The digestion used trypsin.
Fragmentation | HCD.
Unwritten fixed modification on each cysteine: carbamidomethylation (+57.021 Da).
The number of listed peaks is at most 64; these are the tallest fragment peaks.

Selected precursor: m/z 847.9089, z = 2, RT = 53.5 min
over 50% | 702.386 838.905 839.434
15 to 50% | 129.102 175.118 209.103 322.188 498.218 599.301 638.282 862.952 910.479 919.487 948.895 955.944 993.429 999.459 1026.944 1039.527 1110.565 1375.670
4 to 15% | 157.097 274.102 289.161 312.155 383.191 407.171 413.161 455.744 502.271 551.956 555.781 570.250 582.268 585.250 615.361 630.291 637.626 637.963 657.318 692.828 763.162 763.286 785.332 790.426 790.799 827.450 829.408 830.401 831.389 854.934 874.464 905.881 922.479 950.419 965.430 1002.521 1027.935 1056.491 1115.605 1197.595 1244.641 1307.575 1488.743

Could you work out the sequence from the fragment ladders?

Precursor neutral mass is 1693.803 Da (m/z 847.9089, charge state 2+).

The y ladder begins at 19.018 (water plus a proton) and is read from the C-terminus:
y1 175.118: +156.100 = R
y2 289.161: +114.043 = N
y4 502.271: +213.110 = perhaps G + R, or N + V (order unknown)
y5 615.361: +113.090 = L/I
y6 702.386: +87.025 = S
y7 839.434: +137.048 = H
y8 910.479: +71.045 = A
y9 1039.527: +129.048 = E
y10 1110.565: +71.038 = A
y11 1197.595: +87.030 = S
Beyond the last y ion, up to the whole peptide (MH+): 497.22 = a stretch that the mass alone does not identify

b ions, from the N-terminus, starting at a proton (1.007):
b? 312.155: +311.148 = a stretch that the mass alone does not identify
b? 383.191: +71.036 = A
b? 498.218: +115.027 = D
b? 585.250: +87.032 = S
b? 785.332: +200.082 = perhaps A + E (order unknown)
b? 993.429: +208.097 = perhaps A + H (order unknown)
b? 1307.575: +314.146 = perhaps Q + W (order unknown)
Last b ion to whole peptide (MH+, less water): 369.22 = a stretch that the mass alone does not identify

From b 1307.575, y 502.271 and the neutral mass: 114.03 = N
From b 1307.575, y 289.161 and the neutral mass: 99.08 = V

Together the steps give <311.148>ADSAEAHSLNVNR, with each open stretch written as its mass. Any L could be I.

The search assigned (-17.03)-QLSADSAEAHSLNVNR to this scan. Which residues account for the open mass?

- (-17.03)-QLS: calculated 311.148, observed 311.148
Calculated mass 1693.802 Da; observed 1693.803 Da.

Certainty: 99%
Peak annotations:
y1	175.12
y2	289.16
y4	502.27
y5	615.36
y6	702.39
y7	839.43
y8	910.48
y8²⁺	455.74
y9	1039.53
y10	1110.57
y10²⁺	555.78
y11	1197.60
y11²⁺	599.30
b3	312.16
b4	383.19
b5	498.22
b6	585.25
b8	785.33
b10	993.43
b13	1307.58
b7-H2O	638.28
a10	965.43
prec-H2O²⁺	838.91
int AH	209.10
int SAD	274.10